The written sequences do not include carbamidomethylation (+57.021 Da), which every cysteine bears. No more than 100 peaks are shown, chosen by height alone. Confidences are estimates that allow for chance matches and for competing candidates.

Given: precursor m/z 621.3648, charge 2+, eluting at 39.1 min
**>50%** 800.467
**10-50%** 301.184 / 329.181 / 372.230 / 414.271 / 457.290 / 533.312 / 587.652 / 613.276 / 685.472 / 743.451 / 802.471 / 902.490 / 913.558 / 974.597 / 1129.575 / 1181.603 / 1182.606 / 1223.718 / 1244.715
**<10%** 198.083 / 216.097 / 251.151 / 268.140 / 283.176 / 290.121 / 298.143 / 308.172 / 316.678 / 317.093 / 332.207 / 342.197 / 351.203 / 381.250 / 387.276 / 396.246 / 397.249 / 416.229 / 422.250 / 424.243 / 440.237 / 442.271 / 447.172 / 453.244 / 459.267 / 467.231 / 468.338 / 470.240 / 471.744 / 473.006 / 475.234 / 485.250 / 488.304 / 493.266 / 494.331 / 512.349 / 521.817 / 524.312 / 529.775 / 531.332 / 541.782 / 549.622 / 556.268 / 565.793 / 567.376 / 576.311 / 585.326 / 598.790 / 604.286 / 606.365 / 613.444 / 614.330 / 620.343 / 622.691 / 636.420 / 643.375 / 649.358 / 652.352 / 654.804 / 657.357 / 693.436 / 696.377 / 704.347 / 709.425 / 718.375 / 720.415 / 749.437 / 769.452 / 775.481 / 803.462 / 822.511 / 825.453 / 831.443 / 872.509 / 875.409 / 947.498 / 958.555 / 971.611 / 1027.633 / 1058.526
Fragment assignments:
533.312	y4
743.451	y6 +PL
372.230	y6²⁺
800.467	y7 +G
913.558	y8 +I
457.290	y8²⁺
216.097	b3 +ASG
329.181	b4 +L
442.271	b5 +I
709.425	b8 +GPL
822.511	b9 +I
290.121	y2-NH3
414.271	a5
381.250	int LIGP
Call: ASGLIGPLIICK (high)
Mods: only the fixed ones; Molecular formula: C56H100N14O15S; Calculated monoisotopic mass: 1240.7213 Da; Precursor error: -5.1 ppm; Cleavages seen: 6 of 11; Protein's organism: Homo sapiens; Precursor neutral mass: 1240.715 Da; Cleavage: one end was not made by the enzyme

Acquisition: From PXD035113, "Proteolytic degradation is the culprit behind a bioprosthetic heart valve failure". The sample material stems from Homo sapiens. enzyme=trypsin. The instrument was maXis.